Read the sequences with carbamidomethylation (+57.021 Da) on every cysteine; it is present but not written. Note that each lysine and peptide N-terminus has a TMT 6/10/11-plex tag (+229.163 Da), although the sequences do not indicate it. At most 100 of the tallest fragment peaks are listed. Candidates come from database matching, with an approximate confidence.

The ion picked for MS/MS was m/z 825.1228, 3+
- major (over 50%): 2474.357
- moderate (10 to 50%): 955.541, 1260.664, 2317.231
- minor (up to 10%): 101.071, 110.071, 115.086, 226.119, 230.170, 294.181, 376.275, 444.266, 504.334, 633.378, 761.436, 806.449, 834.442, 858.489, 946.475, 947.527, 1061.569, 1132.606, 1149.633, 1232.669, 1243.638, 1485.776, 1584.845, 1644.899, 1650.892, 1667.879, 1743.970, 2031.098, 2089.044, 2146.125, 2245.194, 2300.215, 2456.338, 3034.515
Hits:
1) VDQSAVGFEYQGKTEK - probable
Theoretical neutral mass: 2472.3469 Da
Matched intensity: 4%
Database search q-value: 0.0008
From protein: Src substrate cortactin (CTTN, Q14247)
Taxon: Homo sapiens
Measured neutral mass: 2472.347 Da
Peak labels:
y1 376.275
y10 1644.899
y11 1743.970
b2 444.266
immonium Q 101.071
tag ion 230.170

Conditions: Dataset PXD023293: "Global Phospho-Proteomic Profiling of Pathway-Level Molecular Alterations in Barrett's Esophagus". organism=Homo sapiens. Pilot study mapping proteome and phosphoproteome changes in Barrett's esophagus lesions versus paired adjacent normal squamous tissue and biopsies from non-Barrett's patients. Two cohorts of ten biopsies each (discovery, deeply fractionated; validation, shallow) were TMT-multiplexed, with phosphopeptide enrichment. The sample: material: esophageal biopsy; multiplexed: Barrett's esophagus, paired adjacent normal and non-Barrett's control biopsies. Enzyme: trypsin. Spectrometer: Q Exactive HF-X. The software merged each recognised isotope cluster into one peak at charge 1.